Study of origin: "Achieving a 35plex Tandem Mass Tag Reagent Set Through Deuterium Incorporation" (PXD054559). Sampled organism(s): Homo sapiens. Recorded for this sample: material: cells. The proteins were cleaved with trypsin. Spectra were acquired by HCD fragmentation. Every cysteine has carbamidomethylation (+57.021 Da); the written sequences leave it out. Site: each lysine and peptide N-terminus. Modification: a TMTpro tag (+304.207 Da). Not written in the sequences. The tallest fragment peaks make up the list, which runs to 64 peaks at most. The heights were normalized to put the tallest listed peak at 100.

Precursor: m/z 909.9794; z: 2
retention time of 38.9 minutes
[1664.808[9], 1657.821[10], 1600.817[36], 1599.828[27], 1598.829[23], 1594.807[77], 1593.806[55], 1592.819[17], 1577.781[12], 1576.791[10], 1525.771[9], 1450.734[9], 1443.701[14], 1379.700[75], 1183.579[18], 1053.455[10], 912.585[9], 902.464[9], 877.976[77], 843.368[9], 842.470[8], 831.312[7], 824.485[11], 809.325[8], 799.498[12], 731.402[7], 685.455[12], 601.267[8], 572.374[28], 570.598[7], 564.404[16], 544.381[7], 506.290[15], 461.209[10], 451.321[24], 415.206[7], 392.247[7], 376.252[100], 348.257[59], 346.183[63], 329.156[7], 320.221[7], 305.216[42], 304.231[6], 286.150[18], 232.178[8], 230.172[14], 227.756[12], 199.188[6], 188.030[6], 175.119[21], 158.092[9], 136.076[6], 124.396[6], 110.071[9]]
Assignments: 175.119 (y1 +R); 346.183 (y3 +NG); 461.209 (y4 +D); 1443.701 (y13); 376.252 (b1 +A); 572.374 (b3 +PV); 685.455 (b4 +L); 799.498 (b5 +N); 912.585 (b6 +L); 158.092 (y1-NH3); 329.156 (y3-NH3); 601.267 (y6-CH4SO); 843.368 (y8-CH4SO); 1183.579 (y11-CH4SO); 1379.700 (y13-CH4SO); 348.257 (a1); 544.381 (a3); 877.976 (prec-CH4SO^2+); 305.216 (cleaved tag)
Putative peptide: APVLNLNQGM[+15.9949]DNGR, probability 0.99
Modified residues: oxidation on M10; Calculated mass: 1817.9379 Da; Share of listed intensity explained: 52%; Source protein: Starch-binding domain-containing protein 1 (STBD1, O95210); Species: Homo sapiens; Observed mass: 1817.944 Da; Stretches of unproven order: P2-V3, N7-M10, N12-G13